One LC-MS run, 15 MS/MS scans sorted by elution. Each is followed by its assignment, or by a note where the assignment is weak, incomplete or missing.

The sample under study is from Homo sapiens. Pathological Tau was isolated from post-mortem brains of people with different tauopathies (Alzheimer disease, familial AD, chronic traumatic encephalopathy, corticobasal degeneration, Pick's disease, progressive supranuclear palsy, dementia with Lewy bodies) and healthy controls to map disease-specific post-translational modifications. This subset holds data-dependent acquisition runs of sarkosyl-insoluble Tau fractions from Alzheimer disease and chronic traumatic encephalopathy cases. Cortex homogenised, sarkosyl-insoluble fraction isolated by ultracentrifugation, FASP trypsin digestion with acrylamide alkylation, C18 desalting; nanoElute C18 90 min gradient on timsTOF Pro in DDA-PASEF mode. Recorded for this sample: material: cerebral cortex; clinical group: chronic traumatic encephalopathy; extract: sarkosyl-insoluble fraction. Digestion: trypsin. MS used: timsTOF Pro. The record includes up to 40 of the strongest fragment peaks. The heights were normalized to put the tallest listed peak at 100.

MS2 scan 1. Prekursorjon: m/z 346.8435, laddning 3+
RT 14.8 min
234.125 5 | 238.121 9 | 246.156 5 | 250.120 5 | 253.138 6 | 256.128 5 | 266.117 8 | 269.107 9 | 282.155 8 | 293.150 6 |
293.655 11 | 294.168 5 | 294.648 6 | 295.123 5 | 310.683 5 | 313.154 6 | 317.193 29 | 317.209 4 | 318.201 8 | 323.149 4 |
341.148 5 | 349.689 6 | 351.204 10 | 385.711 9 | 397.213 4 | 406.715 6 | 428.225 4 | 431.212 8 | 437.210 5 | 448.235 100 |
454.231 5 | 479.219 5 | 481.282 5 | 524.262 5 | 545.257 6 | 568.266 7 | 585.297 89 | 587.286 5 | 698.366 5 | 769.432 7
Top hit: GET[-18.0106]ALHMAAR
Confidence: possible
Alternative assignments: GE[-18.0106]TALHMAAR, unlikely
Annotated peaks (first sequence):
ion	m/z
y4	448.235
y5	585.297
y3	317.193
internal HM	269.107
y4-17	431.212
y5-17	568.266
y6^2	349.689
y5^2	293.150
a4	313.154
b4	341.148
b5	454.231
y2	246.156

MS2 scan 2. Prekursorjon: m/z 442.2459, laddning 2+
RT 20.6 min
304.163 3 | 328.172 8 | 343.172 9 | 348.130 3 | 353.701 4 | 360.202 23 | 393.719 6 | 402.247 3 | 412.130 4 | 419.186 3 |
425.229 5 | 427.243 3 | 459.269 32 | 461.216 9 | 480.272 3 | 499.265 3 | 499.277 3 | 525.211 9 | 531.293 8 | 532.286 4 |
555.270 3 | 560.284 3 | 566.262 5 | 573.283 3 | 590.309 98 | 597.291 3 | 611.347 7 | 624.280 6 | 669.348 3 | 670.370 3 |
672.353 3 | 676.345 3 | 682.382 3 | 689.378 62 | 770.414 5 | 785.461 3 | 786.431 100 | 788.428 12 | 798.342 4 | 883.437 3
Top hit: PPVMVAGGR
Confidence: confident
Peptide ends: one end was not made by the enzyme; Residues whose order the peaks leave open: A6-R9
Annotated peaks:
ion	m/z
y8	786.431
y6	590.309
y7	689.378
y5	459.269
y4	360.202
y4-17	343.172
internal PVM	328.172
y8^2	393.719
y6-17	573.283
y7-17	672.353

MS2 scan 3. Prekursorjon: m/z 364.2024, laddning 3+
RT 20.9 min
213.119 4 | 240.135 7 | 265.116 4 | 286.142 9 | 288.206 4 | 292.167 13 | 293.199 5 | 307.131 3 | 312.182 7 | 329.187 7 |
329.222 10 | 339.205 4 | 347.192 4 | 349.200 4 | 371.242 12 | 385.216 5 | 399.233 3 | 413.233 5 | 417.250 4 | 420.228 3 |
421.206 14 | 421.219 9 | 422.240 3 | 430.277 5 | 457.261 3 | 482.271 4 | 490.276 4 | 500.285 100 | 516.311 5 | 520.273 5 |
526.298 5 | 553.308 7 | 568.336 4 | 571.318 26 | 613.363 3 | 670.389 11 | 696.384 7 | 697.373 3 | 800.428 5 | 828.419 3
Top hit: YKEVAELT[-18.0106]R
Confidence: likely
Alternative assignments: YKEVAE[-18.0106]LTR, unlikely
Annotated peaks (first sequence):
ion	m/z
y4	500.285
y5	571.318
b3	421.206
b2	292.167
y3	371.242
y6	670.389
y5-18	553.308
b4	520.273
y4-18	482.271

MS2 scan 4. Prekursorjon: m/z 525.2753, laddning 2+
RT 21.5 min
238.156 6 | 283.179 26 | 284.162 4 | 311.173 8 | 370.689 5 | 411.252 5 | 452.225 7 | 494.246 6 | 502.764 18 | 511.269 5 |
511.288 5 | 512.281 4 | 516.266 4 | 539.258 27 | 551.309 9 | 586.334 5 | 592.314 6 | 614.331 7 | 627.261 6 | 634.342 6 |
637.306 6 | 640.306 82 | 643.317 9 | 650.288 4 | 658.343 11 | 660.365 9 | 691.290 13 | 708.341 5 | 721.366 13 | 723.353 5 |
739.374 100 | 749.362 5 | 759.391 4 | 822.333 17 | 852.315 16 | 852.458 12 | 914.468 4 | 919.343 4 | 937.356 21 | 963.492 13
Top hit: NT[-18.0106]IVTSYNR
Confidence: probable
Residues whose order the peaks leave open: N1-T2, Y7-R9
Annotated peaks:
ion	m/z
y6	739.374
y5	640.306
y4	539.258
a3	283.179
y6-18	721.366
y7	852.458
b3	311.173
y3	452.225
b5	511.288
prec-18^2	516.266

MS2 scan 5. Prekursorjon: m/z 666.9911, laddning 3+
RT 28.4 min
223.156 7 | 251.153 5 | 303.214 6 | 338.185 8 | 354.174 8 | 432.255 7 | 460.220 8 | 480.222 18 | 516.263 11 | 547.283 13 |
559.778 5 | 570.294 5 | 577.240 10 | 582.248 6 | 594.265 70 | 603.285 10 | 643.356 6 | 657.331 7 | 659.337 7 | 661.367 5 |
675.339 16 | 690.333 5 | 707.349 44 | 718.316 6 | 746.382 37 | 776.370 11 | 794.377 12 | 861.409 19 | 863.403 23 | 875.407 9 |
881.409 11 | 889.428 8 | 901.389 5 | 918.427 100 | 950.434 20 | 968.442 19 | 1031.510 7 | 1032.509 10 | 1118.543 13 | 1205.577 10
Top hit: HINN[+0.9840]NLSSSLGDAQDEKR
Confidence: possible
Alternative assignments: HIN[+0.9840]NNLSSSLGDAQDEKR, possible; HINNN[+0.9840]LSSSLGDAQDEKR, unlikely
Annotated peaks (first sequence):
ion	m/z
y8	918.427
b5	594.265
b6	707.349
y6	746.382
b8-18	863.403
b9-18	950.434
y7	861.409
b9	968.442
b4	480.222
y5	675.339
y10	1118.543
y4	547.283
b7	794.377
y9^2	516.263
b8	881.409
b7-18	776.370
y11^2	603.285
y11	1205.577
b5-17	577.240
b6^2	354.174
a2	223.156
y9	1031.510
y5-18	657.331
y3	432.255
y2	303.214
b14-17^2	718.316
y10^2	559.778
b2	251.153
b6-17	690.333
y8-17	901.389

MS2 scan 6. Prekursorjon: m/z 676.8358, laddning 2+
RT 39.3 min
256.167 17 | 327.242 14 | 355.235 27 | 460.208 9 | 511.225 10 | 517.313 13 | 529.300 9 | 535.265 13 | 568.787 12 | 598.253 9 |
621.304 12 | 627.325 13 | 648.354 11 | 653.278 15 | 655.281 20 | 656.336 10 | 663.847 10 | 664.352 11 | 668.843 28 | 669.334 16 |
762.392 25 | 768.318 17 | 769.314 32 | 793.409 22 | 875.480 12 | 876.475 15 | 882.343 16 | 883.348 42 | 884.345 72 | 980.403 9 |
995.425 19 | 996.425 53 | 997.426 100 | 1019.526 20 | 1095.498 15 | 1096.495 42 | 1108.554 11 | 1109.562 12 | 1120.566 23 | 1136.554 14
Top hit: GC[+71.0371]TGSLNMTLQR selected as M+1
Confidence: probable
Residues whose order the peaks leave open: G1-C2, G4-S5, T9-R12
Annotated peaks:
ion	m/z
y6	762.392
y10	1120.566
y9	1019.526
y4	517.313
y7	875.480
y5	648.354

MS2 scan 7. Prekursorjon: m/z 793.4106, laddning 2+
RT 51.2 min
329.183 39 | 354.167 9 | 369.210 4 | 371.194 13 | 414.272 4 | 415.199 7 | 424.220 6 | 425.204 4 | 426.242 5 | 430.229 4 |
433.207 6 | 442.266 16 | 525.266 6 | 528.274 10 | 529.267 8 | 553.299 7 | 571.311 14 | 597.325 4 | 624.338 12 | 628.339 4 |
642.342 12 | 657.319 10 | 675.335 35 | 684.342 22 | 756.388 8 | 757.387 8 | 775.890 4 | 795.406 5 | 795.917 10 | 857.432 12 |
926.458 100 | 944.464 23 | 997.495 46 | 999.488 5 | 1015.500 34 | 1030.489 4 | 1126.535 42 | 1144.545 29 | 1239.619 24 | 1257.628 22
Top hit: unknown

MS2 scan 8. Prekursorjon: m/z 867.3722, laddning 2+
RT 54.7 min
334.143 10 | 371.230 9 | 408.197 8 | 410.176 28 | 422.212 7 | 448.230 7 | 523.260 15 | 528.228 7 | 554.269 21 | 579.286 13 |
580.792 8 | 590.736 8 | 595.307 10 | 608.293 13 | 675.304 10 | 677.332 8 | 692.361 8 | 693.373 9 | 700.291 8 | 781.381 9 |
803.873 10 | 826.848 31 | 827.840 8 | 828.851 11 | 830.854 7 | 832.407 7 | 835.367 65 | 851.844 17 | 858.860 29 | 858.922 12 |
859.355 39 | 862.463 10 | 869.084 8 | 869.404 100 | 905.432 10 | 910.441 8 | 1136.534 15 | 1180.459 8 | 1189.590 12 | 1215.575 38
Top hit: unassigned

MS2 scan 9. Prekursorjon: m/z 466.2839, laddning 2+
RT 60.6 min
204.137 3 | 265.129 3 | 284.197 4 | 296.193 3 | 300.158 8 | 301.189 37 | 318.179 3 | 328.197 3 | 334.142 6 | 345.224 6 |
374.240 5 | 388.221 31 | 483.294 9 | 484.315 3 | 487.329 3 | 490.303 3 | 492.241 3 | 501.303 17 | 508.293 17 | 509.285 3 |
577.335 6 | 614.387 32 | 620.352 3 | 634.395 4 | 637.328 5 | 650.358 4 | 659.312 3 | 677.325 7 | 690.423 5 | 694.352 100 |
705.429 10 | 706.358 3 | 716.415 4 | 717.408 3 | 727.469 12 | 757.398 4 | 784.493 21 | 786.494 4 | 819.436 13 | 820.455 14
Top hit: FGLLLSPGK
Confidence: confident
Peptide ends: one end was not made by the enzyme; Residues whose order the peaks leave open: G8-K9
Annotated peaks:
ion	m/z
y3	301.189
y6	614.387
y4	388.221
y8	784.493
y5	501.303
y7	727.469
y5-18	483.294
internal GLL	284.197
y2	204.137
b3	318.179

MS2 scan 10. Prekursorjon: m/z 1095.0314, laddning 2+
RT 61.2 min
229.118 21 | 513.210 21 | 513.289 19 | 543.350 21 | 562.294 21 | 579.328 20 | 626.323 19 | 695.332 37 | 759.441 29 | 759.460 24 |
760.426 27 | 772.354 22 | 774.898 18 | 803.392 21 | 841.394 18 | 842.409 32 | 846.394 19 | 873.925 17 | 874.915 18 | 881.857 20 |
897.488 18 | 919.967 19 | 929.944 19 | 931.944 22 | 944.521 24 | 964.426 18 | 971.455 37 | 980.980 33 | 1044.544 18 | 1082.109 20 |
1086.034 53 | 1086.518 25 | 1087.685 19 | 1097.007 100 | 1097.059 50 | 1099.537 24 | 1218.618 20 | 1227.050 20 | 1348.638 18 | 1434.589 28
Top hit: VETLHDFEAAN[+0.9840]SDELTLQR
Confidence: unlikely
Alternative assignments: VETLHDFEAANSDELTLQ[+0.9840]R, unlikely
Annotated peaks (first sequence):
ion	m/z
prec-18^2	1086.034
b8	971.455
b6	695.332
y17^2	980.980
b7	842.409
y6	759.441
prec-17^2	1086.518
b5-18	562.294
b2	229.118
y11	1218.618

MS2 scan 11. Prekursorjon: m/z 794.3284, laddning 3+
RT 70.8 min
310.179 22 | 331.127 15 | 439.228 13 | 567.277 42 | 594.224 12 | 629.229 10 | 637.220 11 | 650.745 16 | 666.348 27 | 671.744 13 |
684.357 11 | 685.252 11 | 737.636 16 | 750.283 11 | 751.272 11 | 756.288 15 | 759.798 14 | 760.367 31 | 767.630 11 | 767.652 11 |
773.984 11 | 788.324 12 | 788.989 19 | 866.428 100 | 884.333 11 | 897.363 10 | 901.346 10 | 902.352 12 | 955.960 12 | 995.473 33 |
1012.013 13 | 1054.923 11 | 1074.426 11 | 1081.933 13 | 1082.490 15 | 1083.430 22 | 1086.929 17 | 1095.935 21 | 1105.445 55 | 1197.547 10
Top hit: TATSLDLEWDNSEAEVQEYK + an iron(III) ion in place of three protons (+52.911 Da) (site open)
Confidence: possible
Annotated peaks:
ion	m/z
y7	866.428
y4	567.277
y8	995.473
y5	666.348
y2	310.179
y18-18^2	1095.935
internal NSE	331.127
y9	1082.490
prec-18^3	788.324
b8	884.333
b7-18	684.357

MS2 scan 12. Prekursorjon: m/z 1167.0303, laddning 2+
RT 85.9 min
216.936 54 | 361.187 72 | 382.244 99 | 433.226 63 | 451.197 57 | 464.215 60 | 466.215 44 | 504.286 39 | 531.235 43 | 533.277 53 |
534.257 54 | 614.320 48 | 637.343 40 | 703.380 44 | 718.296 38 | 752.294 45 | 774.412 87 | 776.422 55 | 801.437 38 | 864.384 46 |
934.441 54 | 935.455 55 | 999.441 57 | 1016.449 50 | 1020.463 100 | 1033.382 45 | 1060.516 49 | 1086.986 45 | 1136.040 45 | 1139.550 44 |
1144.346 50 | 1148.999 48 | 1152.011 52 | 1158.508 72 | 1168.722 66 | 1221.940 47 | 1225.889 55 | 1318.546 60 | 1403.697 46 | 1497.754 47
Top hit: KIC[+47.9847]ALDDNVC[+71.0371]M[+15.9949]AFAGLTADAR
Confidence: unlikely
Annotated peaks:
ion	m/z
b9	1020.463
y8	774.412
y3	361.187
prec-17^2	1158.508
b4	464.215
y5	533.277
y7	703.380
y11	1139.550

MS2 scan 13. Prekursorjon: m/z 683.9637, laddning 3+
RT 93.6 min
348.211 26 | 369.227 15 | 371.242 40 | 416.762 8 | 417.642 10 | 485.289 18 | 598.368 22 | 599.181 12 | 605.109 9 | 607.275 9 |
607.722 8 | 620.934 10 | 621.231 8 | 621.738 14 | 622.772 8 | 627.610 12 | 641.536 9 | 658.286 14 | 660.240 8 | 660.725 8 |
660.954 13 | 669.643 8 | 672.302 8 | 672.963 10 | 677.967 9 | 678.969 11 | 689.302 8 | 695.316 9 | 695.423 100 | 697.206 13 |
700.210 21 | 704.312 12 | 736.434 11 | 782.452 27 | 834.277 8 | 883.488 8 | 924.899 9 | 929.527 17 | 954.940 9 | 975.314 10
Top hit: ATENDIYNFFSPLNPVR and an iron(III) ion in place of three protons (+52.911 Da), position not fixed by the fragments
Confidence: possible
Annotated peaks:
ion	m/z
y6	695.423
y3	371.242
y7	782.452
y6^2	348.211
y5	598.368
y4	485.289
y8	929.527
b6	697.206
prec-18^3	677.967

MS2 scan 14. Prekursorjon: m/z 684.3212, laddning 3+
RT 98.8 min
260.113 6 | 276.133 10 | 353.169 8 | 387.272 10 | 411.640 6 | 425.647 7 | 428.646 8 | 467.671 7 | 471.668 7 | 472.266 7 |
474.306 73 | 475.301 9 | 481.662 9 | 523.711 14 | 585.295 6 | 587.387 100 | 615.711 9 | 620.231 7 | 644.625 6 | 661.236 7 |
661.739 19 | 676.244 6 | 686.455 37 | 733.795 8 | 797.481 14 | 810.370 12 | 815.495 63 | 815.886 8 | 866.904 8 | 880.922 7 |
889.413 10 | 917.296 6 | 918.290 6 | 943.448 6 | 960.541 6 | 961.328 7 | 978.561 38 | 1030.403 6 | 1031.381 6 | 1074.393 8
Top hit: FQLTDC[+71.0371]QIYEVLSVIR and an iron(III) ion in place of three protons (+52.911 Da), position not fixed by the fragments
Confidence: possible
Annotated peaks:
ion	m/z
y5	587.387
y4	474.306
y7	815.495
y8	978.561
y6	686.455
y7-18	797.481
b2	276.133
y3	387.272
y8-18	960.541

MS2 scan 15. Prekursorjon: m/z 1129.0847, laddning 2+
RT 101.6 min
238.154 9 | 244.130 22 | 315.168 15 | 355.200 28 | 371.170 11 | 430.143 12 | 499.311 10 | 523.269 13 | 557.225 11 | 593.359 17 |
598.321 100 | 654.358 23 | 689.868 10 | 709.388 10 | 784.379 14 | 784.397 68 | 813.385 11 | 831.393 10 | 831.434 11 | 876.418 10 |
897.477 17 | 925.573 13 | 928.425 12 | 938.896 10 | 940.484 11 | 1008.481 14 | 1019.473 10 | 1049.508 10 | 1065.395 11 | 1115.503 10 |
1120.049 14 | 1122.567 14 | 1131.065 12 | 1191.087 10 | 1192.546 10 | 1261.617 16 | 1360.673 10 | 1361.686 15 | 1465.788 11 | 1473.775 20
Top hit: FTNPLFEANNLVIWPSVAPQ
Confidence: probable
Peptide ends: one end was not made by the enzyme; Residues whose order the peaks leave open: F1-L11, P15-V17, P19-Q20
Annotated peaks:
ion	m/z
y6	598.321
y7	784.397
internal PSVA	355.200
y2	244.130
b13	1473.775
y8	897.477
b11	1261.617
y3	315.168
b12 iso1	1361.686
internal WPS	371.170
b7-18	831.393
b12	1360.673